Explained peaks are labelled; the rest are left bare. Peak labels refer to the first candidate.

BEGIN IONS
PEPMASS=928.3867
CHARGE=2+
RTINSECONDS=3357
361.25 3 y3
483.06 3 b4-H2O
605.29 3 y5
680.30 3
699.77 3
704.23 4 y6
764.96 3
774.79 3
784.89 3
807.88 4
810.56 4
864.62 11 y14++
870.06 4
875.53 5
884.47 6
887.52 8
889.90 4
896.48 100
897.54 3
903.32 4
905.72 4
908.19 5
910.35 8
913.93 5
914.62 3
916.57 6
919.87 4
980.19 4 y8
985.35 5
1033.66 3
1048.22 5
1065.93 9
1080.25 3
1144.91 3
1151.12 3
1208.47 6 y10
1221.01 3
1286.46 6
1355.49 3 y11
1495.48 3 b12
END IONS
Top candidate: KNEEM[Oxidation]EVM[Oxidation]EVEDEGR
Estimated confidence: 90%
Other possibilities: nothing close
Mods: oxidation on M5 and oxidation on M8
Monoisotopic mass: 1854.7612 Da
Error: -1.2 ppm
Share of listed intensity explained: 15%
Backbone bonds with an ion: 7 of 14
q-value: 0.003
Measured neutral mass: 1854.759 Da

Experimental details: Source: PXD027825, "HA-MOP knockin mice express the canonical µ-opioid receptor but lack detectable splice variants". Sample source (organism): Mus musculus. Experimental condition: material: brain HA immunoprecipitate, HA-MOP gel band; genotype: HA-MOP knock-in (HA-tagged Oprm1); treatment: fentanyl; dose: 300 µg/kg i.p; time: 15 min; extract: anti-HA immunoprecipitation, in-gel tryptic digest. Digest: trypsin. Data were collected with CID fragmentation on LTQ Orbitrap Velos. Fragments were measured at unit resolution, so match them within 0.5 m/z.